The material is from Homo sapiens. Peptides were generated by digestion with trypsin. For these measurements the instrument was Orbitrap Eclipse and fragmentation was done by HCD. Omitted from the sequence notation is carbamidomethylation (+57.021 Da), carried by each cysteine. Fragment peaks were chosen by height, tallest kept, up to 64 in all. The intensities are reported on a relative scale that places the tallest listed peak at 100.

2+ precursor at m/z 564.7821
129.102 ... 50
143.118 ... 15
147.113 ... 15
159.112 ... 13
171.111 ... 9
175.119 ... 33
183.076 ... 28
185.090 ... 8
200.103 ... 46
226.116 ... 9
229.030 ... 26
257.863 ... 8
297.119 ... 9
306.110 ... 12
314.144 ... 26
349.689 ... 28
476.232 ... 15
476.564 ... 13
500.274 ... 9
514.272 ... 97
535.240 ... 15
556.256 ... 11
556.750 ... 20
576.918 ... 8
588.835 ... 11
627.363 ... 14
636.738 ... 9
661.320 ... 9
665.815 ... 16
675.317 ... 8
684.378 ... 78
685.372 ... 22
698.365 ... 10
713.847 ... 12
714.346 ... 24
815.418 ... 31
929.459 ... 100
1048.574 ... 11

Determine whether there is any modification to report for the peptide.
No modifications to list.

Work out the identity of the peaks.
- y8, 929.459
- y4, 514.272
- y6, 684.378
- b2, 200.103
- y1, 175.119
- y7, 815.418
- b2-NH3, 183.076
- b3, 314.144
- GL-CO internal, 143.118
- b3-NH3, 297.119
- PQ internal, 226.116
- GL internal, 171.111

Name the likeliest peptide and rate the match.
- AQNMGLPQNR (almost certain, 99%)

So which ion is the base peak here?
m/z 929.459 is assigned as y8, that is, the last 8 residues (NMGLPQNR), charge 1+.

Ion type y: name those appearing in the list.
y1, y4, y6, y7 and y8.

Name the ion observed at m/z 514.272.
Ion y4 is the peak at m/z 514.272: the last 4 residues (PQNR), charge 1+.

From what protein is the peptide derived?
UDP-N-acetylglucosamine--peptide N-acetylglucosaminyltransferase 110 kDa subunit (OGT, O15294), residues 890 to 899.